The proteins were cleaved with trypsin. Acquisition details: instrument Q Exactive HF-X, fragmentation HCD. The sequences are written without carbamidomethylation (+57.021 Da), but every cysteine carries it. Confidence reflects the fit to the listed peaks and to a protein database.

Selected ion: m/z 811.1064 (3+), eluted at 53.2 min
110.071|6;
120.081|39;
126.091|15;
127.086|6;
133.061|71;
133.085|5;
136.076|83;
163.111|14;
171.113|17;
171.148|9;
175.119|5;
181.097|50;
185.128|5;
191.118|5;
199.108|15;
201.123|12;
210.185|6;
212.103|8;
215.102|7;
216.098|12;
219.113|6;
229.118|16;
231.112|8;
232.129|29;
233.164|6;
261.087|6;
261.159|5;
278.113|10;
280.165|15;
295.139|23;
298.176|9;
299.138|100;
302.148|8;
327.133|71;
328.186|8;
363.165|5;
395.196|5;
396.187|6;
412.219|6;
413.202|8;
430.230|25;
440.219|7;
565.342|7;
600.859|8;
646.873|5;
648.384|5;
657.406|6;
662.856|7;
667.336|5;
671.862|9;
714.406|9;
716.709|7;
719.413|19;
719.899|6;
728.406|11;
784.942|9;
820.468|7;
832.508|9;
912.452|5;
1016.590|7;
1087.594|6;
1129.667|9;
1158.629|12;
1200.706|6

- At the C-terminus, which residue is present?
  It is asparagine (N).

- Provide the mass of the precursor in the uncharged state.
  In daltons, 2430.297, from (m/z − 1.00728) × 3.

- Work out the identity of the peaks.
  133.061 -> y1 +N; 232.129 -> y2 +V; 430.230 -> y4 +PT; 327.133 -> b2 +YY; 440.219 -> b3 +I; 1087.594 -> b9; 1158.629 -> b10 +A; 671.862 -> b12(2+) +PS; 728.406 -> b13(2+) +L; 784.942 -> b14(2+) +L; 820.468 -> b15(2+) +A; 215.102 -> y2-17; 413.202 -> y4-17; 662.856 -> b12-18(2+); 299.138 -> a2; 412.219 -> a3; 171.113 -> int IG; 181.097 -> int PT-18; 185.128 -> int LA; 191.118 -> int AF-28; 199.108 -> int PT; 201.123 -> int SL; 212.103 -> int NP; 216.098 -> int TN; 219.113 -> int AF; 280.165 -> int PSL-18; 298.176 -> int PSL; 363.165 -> int FTN; 110.071 -> H immonium; 120.081 -> F immonium; 126.091 -> K(ac)-17 immonium; 136.076 -> Y immonium

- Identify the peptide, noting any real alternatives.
  YYIGGILK(+42.01)HAPSLLAFTNPTVN
Match probability: 99%

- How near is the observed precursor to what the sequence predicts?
  The calculated m/z equals 811.1055; accordingly, the error equals +1.1 ppm.

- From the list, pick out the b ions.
  b2, b3, b9, b10, b12, b13, b14 and b15.

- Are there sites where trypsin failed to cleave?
  No.

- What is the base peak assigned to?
  You are looking at a2 at m/z 299.138, which corresponds to the first 2 residues (YY), charge 1+, minus CO.